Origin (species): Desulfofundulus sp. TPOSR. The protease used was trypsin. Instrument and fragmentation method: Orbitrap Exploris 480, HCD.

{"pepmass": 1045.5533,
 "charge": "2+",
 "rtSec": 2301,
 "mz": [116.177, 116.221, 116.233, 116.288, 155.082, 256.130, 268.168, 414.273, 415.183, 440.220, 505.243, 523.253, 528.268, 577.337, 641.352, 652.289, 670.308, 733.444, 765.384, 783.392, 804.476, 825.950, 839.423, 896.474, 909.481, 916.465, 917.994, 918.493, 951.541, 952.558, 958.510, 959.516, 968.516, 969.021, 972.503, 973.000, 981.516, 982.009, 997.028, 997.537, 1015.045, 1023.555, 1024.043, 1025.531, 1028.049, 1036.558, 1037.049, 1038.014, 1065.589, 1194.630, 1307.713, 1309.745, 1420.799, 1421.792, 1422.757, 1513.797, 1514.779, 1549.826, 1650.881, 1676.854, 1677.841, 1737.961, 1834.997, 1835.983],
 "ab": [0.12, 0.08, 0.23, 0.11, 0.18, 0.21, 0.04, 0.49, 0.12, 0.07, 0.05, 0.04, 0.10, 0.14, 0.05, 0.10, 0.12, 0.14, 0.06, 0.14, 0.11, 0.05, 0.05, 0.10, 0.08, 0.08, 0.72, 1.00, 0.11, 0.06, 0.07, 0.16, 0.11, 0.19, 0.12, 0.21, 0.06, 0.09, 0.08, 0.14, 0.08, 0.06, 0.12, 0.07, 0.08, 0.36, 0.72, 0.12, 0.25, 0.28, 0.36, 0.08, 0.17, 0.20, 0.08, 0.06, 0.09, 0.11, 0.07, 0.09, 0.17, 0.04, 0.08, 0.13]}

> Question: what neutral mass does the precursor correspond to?
Taking the proton mass 1.00728 off the m/z and then multiplying by 2 gives 2089.092 Da.

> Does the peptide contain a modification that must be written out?
No modifications to list.

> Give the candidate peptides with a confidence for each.
PGTPSTEILENFARYPGIK, secure

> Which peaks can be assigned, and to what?
m/z 918.49: y16^2+ iso1
m/z 917.99: y16^2+
m/z 1037.05: prec-NH3^2+
m/z 414.27: y4
m/z 1036.56: prec-H2O^2+
m/z 1307.71: y11
m/z 1194.63: y10
m/z 1065.59: y9
m/z 973.00: b18^2+ iso1
m/z 256.13: b3
m/z 1421.79: y12 iso1
m/z 969.02: y17^2+ iso1
m/z 155.08: b2
m/z 1420.80: y12
m/z 959.52: y17-H2O^2+
m/z 997.54: y18^2+ iso1
m/z 577.34: y5
m/z 783.39: b8
m/z 733.44: y6
m/z 670.31: b7
m/z 972.50: b18^2+
m/z 415.18: internal PSTE
m/z 951.54: y8
m/z 804.48: y7
m/z 968.52: y17^2+
m/z 896.47: b9
m/z 528.27: internal PSTEI
m/z 909.48: y16-NH3^2+
m/z 997.03: y18^2+
m/z 1650.88: y14
m/z 440.22: b5
m/z 765.38: b8-H2O
m/z 825.95: y14^2+
m/z 641.35: internal PSTEIL
m/z 268.17: internal PGI
m/z 523.25: b6-H2O